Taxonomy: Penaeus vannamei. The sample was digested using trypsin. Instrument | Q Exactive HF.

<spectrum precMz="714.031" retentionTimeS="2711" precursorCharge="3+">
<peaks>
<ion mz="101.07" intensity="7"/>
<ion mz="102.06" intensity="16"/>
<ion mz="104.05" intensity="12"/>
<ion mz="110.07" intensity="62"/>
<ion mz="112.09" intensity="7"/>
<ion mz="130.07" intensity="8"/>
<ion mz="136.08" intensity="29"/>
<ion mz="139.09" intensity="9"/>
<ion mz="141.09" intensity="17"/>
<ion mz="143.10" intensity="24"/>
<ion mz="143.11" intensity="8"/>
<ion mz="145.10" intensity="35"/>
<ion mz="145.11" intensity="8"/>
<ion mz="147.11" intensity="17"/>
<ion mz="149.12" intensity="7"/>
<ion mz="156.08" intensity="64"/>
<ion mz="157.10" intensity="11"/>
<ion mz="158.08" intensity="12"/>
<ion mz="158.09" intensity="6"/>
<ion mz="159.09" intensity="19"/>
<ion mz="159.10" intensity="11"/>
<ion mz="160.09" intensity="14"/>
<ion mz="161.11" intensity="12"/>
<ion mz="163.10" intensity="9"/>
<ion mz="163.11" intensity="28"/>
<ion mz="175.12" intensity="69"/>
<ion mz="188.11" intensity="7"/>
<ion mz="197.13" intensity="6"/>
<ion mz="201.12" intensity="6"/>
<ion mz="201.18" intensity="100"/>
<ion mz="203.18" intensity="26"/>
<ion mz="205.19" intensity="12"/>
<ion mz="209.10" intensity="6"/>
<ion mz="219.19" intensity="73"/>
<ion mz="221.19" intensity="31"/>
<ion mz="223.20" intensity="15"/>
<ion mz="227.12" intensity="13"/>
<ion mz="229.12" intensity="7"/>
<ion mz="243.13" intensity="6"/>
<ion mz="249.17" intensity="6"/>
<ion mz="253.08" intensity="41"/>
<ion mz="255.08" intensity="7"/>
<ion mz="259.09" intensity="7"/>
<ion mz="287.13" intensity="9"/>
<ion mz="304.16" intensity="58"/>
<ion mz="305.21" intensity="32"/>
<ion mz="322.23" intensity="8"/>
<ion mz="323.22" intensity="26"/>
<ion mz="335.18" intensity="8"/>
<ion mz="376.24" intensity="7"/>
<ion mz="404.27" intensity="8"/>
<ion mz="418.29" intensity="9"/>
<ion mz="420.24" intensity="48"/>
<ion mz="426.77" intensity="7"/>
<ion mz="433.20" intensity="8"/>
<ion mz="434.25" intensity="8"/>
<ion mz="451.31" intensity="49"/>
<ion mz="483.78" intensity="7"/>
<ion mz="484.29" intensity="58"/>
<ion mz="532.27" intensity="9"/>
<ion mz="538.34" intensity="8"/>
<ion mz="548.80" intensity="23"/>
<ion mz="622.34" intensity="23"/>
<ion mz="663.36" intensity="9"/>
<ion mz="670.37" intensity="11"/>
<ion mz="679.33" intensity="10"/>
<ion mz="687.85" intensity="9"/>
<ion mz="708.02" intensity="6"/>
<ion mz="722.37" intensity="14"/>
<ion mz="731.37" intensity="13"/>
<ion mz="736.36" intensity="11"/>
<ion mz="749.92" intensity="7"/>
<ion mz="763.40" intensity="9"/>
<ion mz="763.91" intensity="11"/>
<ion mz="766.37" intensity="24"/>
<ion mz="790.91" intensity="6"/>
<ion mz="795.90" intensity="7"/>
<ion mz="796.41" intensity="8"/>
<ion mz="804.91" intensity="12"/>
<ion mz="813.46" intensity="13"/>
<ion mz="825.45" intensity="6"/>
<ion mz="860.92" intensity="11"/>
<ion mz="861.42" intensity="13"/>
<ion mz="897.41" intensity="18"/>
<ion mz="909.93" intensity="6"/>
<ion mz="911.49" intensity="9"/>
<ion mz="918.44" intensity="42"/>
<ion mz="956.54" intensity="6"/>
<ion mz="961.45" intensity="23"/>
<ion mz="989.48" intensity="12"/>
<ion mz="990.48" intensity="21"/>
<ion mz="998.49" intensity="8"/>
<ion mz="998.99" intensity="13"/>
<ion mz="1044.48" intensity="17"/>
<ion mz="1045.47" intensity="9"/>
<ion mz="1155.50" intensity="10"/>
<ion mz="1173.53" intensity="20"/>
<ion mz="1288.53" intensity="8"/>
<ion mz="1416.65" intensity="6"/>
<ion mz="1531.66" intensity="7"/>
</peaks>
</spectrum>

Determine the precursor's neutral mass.
(m/z − 1.00728) × 3 = 2139.071 Da.

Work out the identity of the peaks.
ion	m/z
immonium E	102.06
immonium M	104.05
immonium R-NH3	112.09
y1-NH3+	158.09
y1+	175.12
y2-NH3+	287.13
y2+	304.16
b1+	420.24
b2++	426.77
y3+	433.20
b3++	484.29
y4+	532.27
b4++	548.80
b5++	622.34
y5+	679.33
b6++	687.85
parent-H2O+++	708.02
b7-H2O++	722.37
b7++	731.37
y6+	766.37
b8-H2O++	795.90
b8-NH3++	796.41
b8++	804.91
y11++	860.92
y11++ isotope	861.42
y7+	897.41
y8+	1044.48
y9-H2O+	1155.50
y9+	1173.53
y10+	1288.53

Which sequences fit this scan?
[+304.2054]-DK[+304.2054]DEFMSFVEER, 99%